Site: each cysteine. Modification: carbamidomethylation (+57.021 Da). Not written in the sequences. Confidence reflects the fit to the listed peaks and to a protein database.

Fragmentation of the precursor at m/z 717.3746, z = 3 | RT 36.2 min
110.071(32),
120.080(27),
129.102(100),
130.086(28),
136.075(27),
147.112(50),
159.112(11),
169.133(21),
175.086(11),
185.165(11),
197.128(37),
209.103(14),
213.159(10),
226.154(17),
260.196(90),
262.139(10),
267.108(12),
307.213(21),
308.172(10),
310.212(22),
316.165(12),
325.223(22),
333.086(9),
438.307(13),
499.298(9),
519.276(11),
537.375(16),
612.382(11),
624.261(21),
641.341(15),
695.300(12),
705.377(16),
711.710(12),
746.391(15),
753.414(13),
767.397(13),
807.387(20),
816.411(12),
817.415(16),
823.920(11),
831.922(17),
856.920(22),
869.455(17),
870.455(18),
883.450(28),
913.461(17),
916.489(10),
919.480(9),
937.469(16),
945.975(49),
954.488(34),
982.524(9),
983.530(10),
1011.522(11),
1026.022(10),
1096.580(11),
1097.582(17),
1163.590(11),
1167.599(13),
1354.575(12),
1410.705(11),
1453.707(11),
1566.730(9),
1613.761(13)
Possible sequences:
1. KPVIVCGDLN[Deamidated]VAHEEIDLK (0.60)
Fragment matches:
ion	m/z
immonium H	110.071
y_1-H2O	129.102
y_1-NH3	130.086
y_1	147.112
internal PV-CO	169.133
internal VI-CO	185.165
internal PV	197.128
internal AH	209.103
internal VI	213.159
b_2	226.154
y_2	260.196
internal HE	267.108
b_3-H2O	307.213
internal VAH	308.172
internal PVI	310.212
b_3	325.223
internal CGD	333.086
b_4	438.307
b_5	537.375
y_11++	641.341
p-NH3+++	711.710
y_6	746.391
b_14++	767.397
y_14++	807.387
b_15++	831.922
y_15++	856.920
b_8	869.455
b_8 13C	870.455
y_7	883.450
y_16++	913.461
y_8-NH3	937.469
b_17++	945.975
y_8	954.488
b_9	982.524
b_9 13C	983.530
y_18++	1011.522
b_10	1097.582
y_13	1453.707
y_14	1613.761

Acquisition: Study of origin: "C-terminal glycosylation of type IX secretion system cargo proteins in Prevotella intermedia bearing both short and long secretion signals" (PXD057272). The sample comes from Prevotella intermedia ATCC 25611 = DSM 20706. Conditions of this sample: strain: ATCC 25611; medium: brain-heart infusion and tryptic soy broth with hemin, vitamin K and cysteine; time: 24 h growth. Enzyme used for proteolysis: trypsin. Mass spectrometer used: Orbitrap Fusion Lumos.